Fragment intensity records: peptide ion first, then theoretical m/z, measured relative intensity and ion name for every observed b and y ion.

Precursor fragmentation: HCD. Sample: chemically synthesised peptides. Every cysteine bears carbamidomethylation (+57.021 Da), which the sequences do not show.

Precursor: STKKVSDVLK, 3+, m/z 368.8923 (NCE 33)
147.113 999 y1
189.087 170 b2
260.197 569 y2
272.676 70 b5++
281.166 30 y5++
317.182 50 b3
359.265 260 y3
373.706 150 b7++
394.747 40 y7++
423.240 50 b8++
445.277 100 b4
458.795 100 y8++
474.292 170 y4
509.319 60 y9++
544.345 120 b5
561.324 420 y5
631.377 60 b6
660.393 320 y6
746.404 150 b7
788.488 330 y7
845.473 90 b8

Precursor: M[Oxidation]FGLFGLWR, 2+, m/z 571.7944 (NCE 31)
175.119 100 y1
295.111 360 b2
339.690 10 y5++
352.133 340 b3
361.198 100 y2
465.217 70 b4
474.282 60 y3
531.304 500 y4
678.372 719 y5
791.456 230 y6
848.478 999 y7
995.546 200 y8

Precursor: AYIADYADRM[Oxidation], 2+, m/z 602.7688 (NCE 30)
166.053 50 y1
235.108 929 b2
322.154 110 y2
348.192 330 b3
419.229 40 b4
437.181 100 y3
485.719 40 y8++
508.218 200 y4
671.282 320 y5
786.309 569 y6
857.346 999 y7
970.430 370 y8

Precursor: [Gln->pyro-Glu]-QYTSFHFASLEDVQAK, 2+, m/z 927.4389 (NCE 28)
147.113 480 y1
218.150 689 y2
346.208 400 y3
376.150 100 b3
445.277 529 y4
463.182 150 b4
560.304 210 y5
622.817 669 y11++
689.346 230 y6
696.351 190 y12++
739.867 180 y13++
747.310 979 b6
790.391 100 y14++
802.430 170 y7
854.386 90 b15++
889.463 539 y8
894.378 490 b7
960.500 999 y9
965.415 619 b8
1052.447 250 b9
1107.568 959 y10
1244.627 470 y11
1294.574 210 b11
1409.601 669 b12
1508.669 280 b13
1636.728 220 b14
1707.765 100 b15

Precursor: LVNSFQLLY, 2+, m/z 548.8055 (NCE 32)
182.081 999 y1
213.160 100 b2
295.165 280 y2
327.203 60 b3
414.235 60 b4
561.303 100 b5
689.362 410 b6
802.446 310 b7
915.530 50 b8

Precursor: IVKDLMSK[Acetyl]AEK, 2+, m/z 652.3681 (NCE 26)
147.113 110 y1
213.160 220 b2
276.155 20 y2
347.193 40 y3
456.282 70 b4
517.298 20 y4
546.292 999 y9++
569.366 50 b5
579.315 30 b10++
595.826 260 y10++
604.330 130 y5
700.406 10 b6
735.371 170 y6
848.455 150 y7
957.544 10 b8
963.482 420 y8
1028.581 10 b9
1091.577 619 y9
1190.645 20 y10

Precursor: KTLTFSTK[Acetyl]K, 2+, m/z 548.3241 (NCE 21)
147.113 120 y1
230.150 150 b2
343.234 30 b3
444.282 40 b4
505.298 130 y4
591.350 40 b5
652.366 200 y5
753.414 260 y6
779.430 30 b7
866.498 490 y7
949.535 200 b8
967.546 999 y8

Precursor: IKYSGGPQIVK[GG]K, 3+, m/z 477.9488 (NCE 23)
147.113 60 y1
242.186 160 b2
244.663 50 y3++
301.205 80 y4++
352.192 40 b7++
389.251 290 y2
405.250 110 b3
413.761 190 y6++
416.222 470 b8++
442.272 60 y7++
470.782 60 y8++
472.764 160 b9++
488.319 999 y3
492.282 30 b4
514.298 40 y9++
522.298 60 b10++
549.303 30 b5
595.830 430 y10++
601.403 689 y4
606.325 250 b6
659.878 270 y11++
729.462 100 y5
831.436 440 b8
944.520 70 b9

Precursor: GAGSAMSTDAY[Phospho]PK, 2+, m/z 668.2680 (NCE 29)
129.066 140 b2
147.113 40 y1
186.087 140 b3
244.166 300 y2
273.119 130 b4
344.156 120 b5
475.197 40 b6
487.195 120 y3
558.232 190 y4
604.239 30 y11++
673.259 190 y5
774.307 300 y6
861.339 999 y7
992.379 909 y8
1063.417 579 y9
1150.449 160 y10
1207.470 100 y11

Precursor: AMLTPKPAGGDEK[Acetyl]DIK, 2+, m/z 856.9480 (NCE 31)
147.113 110 y1
203.085 280 b2
260.197 220 y2
316.169 170 b3
375.224 50 y3
417.217 140 b4
536.269 210 y10++
545.329 50 y4
600.317 30 y11++
648.843 220 y12++
674.372 100 y5
699.367 110 y13++
903.442 90 y8
974.479 40 y9
1071.532 999 y10
1168.567 40 b12
1199.627 40 y11
1296.679 500 y12
1397.727 30 y13
1453.699 150 b14